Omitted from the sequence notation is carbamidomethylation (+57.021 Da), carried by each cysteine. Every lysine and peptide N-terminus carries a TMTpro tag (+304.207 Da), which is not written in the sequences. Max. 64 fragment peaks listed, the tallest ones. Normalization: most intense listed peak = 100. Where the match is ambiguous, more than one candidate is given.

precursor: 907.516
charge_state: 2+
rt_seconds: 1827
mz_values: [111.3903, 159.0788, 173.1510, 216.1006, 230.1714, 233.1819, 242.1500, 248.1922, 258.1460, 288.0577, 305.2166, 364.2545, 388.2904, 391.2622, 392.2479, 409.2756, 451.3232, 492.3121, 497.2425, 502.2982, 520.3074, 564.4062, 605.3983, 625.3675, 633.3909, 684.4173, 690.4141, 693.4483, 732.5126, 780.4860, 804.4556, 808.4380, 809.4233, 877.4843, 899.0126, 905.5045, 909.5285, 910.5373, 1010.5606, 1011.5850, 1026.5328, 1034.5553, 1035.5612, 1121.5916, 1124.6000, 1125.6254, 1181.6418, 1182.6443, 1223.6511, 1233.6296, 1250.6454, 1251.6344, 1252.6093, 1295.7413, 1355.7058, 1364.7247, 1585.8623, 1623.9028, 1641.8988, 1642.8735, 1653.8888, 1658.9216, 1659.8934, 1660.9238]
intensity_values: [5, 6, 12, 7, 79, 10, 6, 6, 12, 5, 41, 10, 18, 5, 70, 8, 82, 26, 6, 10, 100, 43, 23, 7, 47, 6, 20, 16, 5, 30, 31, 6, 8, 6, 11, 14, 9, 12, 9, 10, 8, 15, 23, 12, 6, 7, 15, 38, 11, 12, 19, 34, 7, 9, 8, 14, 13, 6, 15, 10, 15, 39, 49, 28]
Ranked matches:
- SQIGNTESELK: very high, 99%
Modifications: only the fixed ones
Formula: C65[13C]14H134N16[15N]4O27
Theoretical neutral mass: 1813.0078 Da
Bond coverage: 10 of 10
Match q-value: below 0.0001
Protein's organism: Mus musculus
Order taken from the database: none
Assignments: 451.3232 y1, 564.4062 y2, 693.4483 y3, 780.4860 y4, 909.5285 y5, 1010.5606 y6, 1124.6000 y7, 1181.6418 y8, 392.2479 b1, 520.3074 b2, 633.3909 b3, 690.4141 b4, 804.4556 b5, 905.5045 b6, 1034.5553 b7, 1121.5916 b8, 502.2982 b2-H2O, 364.2545 a1, 492.3121 a2, 605.3983 a3, 899.0126 precursor-NH3^2, 216.1006 internal NT, 242.1500 internal QI, 305.2166 intact tag

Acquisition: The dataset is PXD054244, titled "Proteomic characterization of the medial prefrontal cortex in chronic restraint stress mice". This one is from Mus musculus. Peptides were produced with trypsin as the protease. The instrument was Orbitrap Fusion Lumos.